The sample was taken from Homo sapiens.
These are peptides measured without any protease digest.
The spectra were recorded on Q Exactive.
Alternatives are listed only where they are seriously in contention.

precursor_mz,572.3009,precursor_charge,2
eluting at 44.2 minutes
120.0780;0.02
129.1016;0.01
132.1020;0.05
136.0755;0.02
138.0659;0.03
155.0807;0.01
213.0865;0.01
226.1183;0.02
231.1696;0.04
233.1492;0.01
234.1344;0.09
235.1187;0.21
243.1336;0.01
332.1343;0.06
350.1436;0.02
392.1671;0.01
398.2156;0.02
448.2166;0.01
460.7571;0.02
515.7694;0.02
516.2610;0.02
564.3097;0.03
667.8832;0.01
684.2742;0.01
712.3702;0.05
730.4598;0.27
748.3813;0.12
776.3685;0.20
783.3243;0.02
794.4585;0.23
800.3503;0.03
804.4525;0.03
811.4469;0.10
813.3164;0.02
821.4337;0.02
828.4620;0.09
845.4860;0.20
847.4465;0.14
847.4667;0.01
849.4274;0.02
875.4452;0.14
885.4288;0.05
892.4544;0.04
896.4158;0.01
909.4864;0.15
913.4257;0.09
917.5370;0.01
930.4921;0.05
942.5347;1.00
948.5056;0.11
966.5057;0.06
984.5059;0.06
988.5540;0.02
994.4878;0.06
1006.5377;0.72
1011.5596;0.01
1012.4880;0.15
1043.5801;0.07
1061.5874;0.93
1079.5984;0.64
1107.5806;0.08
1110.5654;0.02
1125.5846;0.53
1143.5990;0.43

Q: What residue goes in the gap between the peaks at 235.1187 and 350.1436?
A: A gap of 115.0249 fits aspartate (D), residue mass 115.0269.

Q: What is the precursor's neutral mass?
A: 1142.587 Da = 2 × (m/z − 1.00728).

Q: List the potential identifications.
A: HPDFRM[+15.9949]IVL
Assignment confidence: near certain, 99%

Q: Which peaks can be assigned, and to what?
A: 132.1020 = y(1), 231.1696 = y(2), 235.1187 = b(2), 332.1343 = b(3)-H2O, 350.1436 = b(3), 392.1671 = b(6)-NH3++, 448.2166 = b(7)-H2O++, 730.4598 = y(6)-CH4SO, 783.3243 = b(6)-NH3, 794.4585 = y(6), 800.3503 = b(6), 845.4860 = y(7)-CH4SO, 892.4544 = y(7)-NH3, 896.4158 = b(7)-NH3, 909.4864 = y(7), 913.4257 = b(7), 942.5347 = y(8)-CH4SO, 948.5056 = b(8)-CH4SO, 994.4878 = b(8)-H2O, 1006.5377 = y(8), 1143.5990 = precursor

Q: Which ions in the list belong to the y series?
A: y1, y2, y6, y7 and y8.